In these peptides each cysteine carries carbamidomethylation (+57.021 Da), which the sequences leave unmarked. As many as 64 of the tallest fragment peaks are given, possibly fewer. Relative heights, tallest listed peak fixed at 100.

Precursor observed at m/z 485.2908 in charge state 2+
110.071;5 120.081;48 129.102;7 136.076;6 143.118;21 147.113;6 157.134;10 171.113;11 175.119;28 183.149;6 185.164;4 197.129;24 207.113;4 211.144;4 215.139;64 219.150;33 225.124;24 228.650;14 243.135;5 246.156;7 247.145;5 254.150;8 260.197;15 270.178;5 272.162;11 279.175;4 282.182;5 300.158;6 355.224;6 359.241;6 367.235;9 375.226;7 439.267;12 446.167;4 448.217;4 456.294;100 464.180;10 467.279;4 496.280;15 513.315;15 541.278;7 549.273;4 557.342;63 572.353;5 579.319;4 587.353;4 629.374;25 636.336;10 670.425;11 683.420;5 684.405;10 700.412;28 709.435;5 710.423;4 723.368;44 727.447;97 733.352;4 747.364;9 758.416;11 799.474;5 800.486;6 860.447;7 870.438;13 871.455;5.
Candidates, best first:
#1 ELGLTPLAR	0.99
Modified residues: none
Theoretical neutral mass: 968.5655 Da
Precursor mass error: +1.6 ppm
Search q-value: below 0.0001
Protein: Probable beta-ketoacyl CoA thiolase FadA3 (fadA3, O53422)
Location: 278-286
Species: Mycobacterium tuberculosis
Stretches of unproven order: E1-L2
Fragment matches: internal LG-28 = 143.118, internal LG = 171.113, y1 = 175.119, internal PL-28 = 183.149, internal PL = 211.144, a2 = 215.139, b2-18 = 225.124, y4^2 = 228.650, b2 = 243.135, y2 = 246.156, a3 = 272.162, y5^2 = 279.175, internal PLA = 282.182, b3 = 300.158, y7-18^2 = 355.224, y3 = 359.241, y4-17 = 439.267, y4 = 456.294, b5-18 = 496.280, y5 = 557.342, y6 = 670.425, y7-18 = 709.435, y7-17 = 710.423, y7 = 727.447
Probably mixed in: VFSGGFDLK [z=2] - y1 = 147.113, b2 = 247.145, y2 = 260.197, y3 = 375.226, b5 = 448.217, y6 = 636.336, y7 = 723.368, y8 = 870.438

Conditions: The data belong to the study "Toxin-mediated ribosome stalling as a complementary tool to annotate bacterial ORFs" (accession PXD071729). organism=Mycobacterium tuberculosis H37Rv. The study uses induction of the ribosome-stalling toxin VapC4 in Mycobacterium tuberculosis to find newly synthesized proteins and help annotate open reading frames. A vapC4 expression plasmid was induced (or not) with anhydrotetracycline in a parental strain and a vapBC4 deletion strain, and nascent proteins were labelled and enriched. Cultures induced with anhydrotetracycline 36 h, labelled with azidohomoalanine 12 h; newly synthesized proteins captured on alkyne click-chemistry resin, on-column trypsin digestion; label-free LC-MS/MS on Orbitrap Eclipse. The protease here was trypsin. Mass spectrometer used: Orbitrap Eclipse.